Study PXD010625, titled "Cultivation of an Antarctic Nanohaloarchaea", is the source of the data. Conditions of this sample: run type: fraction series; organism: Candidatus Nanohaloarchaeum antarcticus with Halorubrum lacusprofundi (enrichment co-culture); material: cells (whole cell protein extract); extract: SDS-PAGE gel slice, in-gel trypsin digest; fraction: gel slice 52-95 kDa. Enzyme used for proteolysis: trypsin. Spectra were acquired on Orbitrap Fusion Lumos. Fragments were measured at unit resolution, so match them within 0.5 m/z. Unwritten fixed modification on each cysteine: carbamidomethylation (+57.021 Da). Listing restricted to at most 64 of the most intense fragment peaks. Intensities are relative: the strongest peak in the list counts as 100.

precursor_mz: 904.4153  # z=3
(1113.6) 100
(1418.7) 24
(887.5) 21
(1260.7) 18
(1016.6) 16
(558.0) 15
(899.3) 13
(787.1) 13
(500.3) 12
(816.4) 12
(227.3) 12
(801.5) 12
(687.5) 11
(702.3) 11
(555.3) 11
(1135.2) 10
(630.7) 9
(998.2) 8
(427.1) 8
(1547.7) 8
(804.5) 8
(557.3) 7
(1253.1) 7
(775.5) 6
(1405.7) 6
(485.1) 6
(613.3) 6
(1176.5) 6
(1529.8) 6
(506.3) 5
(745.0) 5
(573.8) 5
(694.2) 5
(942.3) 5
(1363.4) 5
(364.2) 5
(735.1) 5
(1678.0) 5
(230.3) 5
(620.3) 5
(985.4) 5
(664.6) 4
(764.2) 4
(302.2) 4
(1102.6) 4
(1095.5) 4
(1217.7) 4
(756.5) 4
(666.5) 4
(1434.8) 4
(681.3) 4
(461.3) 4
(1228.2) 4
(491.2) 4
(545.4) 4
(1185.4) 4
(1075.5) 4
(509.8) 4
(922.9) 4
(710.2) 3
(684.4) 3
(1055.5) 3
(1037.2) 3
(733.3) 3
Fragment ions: 687.5 -> y6; 816.4 -> y7 +E; 887.5 -> y8 +A; 1016.6 -> y9 +E; 1113.6 -> y10 +P; 557.3 -> y10++; 1260.7 -> y11 +F; 630.7 -> y11++; 681.3 -> y12++ +T; 1418.7 -> y13 +G; 1547.7 -> y14 +E; 702.3 -> b7; 801.5 -> b8 +V; 1095.5 -> y10-H2O; 1529.8 -> y14-H2O; 613.3 -> b6-H2O; 684.4 -> b7-H2O
Best candidate: ESDADLAVDTFEGTFPEAEQEALAR
Posterior probability: 0.90
Mods: none
Elemental formula: C116H175N29O46
Share of listed intensity explained: 50%
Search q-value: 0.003
Stretches of unproven order: E1-A7, D9-F11, Q20-R25